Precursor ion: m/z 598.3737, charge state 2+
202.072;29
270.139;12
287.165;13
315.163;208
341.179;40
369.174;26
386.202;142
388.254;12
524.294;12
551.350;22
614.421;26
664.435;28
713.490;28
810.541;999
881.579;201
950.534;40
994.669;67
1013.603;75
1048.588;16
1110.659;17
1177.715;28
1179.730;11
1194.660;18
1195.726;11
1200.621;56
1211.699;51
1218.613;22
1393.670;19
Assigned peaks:
ion	m/z
y3	388.25
y5	614.42
y6	713.49
y7	810.54
y8	881.58
y9	994.67
b3	315.16
b4	386.20
b4-NH3	369.17
int. PVILQ	551.35
int. PVILQL	664.44
Top candidate: SNLAPVILQLK, 99%
Modified residues: none | Formula: C55H98N14O15 | Error: -0.6 ppm | Explained intensity: 79% | Bonds covered: 6 of 10 | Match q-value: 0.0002 | Precursor neutral mass: 1194.733 Da | Residues whose order the peaks leave open: S1-N2, Q9-K11

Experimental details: This one is from Mus musculus. The digesting enzyme was trypsin. Spectra were acquired on timsTOF Pro 2. Fragments with a clear isotope pattern were recalculated as singly charged ions.